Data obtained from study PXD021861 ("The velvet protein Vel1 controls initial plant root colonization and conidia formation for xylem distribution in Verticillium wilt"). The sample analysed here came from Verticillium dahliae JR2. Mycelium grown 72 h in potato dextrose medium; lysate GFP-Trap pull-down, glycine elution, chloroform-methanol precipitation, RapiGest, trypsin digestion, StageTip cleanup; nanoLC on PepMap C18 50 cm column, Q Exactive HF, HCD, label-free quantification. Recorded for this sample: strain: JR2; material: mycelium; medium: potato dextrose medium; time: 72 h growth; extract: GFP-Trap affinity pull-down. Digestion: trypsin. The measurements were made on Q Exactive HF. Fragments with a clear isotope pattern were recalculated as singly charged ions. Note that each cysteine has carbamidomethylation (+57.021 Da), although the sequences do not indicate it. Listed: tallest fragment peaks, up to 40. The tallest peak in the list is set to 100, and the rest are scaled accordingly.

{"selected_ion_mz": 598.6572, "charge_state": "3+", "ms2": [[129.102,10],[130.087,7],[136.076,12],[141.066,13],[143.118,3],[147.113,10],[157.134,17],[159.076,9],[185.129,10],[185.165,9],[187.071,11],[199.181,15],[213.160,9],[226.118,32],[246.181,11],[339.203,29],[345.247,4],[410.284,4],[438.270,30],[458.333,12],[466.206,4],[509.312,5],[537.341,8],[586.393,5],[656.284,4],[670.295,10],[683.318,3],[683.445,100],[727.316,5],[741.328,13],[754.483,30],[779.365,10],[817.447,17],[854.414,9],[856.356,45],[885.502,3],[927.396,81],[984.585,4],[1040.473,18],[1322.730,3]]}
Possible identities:
* ADAGFHGAEAIAPQLVVK (99%)
Mods: none; Theoretical neutral mass: 1792.9472 Da; Error: +1.4 ppm; Intensity explained: 80%; Bond coverage: 12 of 17; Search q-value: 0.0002; Neutral mass: 1792.950 Da; Residues whose order the peaks leave open: A1-D2, A3-G7
Marked peaks: y1 +K 147.113 | y2 +V 246.181 | y3 +V 345.247 | y4 +L 458.333 | y5 +Q 586.393 | y6 +P 683.445 | y7 +A 754.483 | b2 +AD 187.071 | b7 656.284 | b8 +A 727.316 | b9 +E 856.356 | b10 +A 927.396 | b11 +I 1040.473 | y1-H2O 129.102 | y1-NH3 130.087 | a2 159.076 | int AI-CO 157.134 | int AI 185.129 | int LV-CO 185.165 | int LV 213.160 | int PQ 226.118 | int PQL 339.203 | int PQLV 438.270 | int PQLVV 537.341